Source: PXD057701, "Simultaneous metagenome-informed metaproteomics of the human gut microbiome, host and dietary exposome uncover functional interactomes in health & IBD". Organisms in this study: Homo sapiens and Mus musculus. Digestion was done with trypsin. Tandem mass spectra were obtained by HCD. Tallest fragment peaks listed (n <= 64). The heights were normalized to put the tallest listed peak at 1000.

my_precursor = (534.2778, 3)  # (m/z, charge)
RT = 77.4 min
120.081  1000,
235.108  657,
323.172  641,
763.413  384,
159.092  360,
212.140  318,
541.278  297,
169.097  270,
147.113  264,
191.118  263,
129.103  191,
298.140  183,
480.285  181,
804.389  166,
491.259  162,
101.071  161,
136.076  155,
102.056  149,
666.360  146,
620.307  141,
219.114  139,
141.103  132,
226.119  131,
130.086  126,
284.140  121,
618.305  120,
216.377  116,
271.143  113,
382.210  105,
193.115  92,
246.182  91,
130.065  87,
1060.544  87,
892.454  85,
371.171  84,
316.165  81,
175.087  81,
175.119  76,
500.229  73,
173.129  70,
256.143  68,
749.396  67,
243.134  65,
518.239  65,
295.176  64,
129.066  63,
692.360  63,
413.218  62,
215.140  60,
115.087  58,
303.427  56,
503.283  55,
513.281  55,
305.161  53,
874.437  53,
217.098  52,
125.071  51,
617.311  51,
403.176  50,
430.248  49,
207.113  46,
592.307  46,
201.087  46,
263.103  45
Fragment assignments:
| m/z | ion |
|---|---|
| 101.071 | imm(Q) |
| 102.056 | imm(E) |
| 120.081 | imm(F) |
| 129.103 | y1-H2O |
| 130.086 | y1-NH3 |
| 141.103 | int. AP-CO |
| 147.113 | y1 |
| 159.092 | imm(W) |
| 169.097 | int. AP |
| 191.118 | a2 |
| 201.087 | int. AE |
| 207.113 | int. SF-CO |
| 217.098 | int. SF-H2O |
| 219.114 | b2 |
| 226.119 | int. PQ |
| 235.108 | int. SF |
| 246.182 | y2 |
| 256.143 | int. PW-CO |
| 284.140 | int. PW |
| 298.140 | int. PAE |
| 316.165 | b3 |
| 323.172 | int. PPQ |
| 371.171 | int. PWS |
| 382.210 | y6++ |
| 413.218 | b4 |
| 480.285 | y4 |
| 491.259 | int. PPQPA |
| 513.281 | a5 |
| 518.239 | int. PWSF |
| 541.278 | b5 |
| 617.311 | int. PWSFV |
| 620.307 | int. PPQPAE |
| 666.360 | y5 |
| 763.413 | y6 |
| 874.437 | y7-H2O |
| 892.454 | y7 |
| 1060.544 | y9 |
Ranking:
1) FAPPQPAEPWSFVK: 0.99
Calculated monoisotopic mass: 1599.8086 Da
Precursor error: +1.9 ppm
Explained intensity: 76%
Backbone bonds with an ion: 10 of 13
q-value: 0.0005
Precursor neutral mass: 1599.812 Da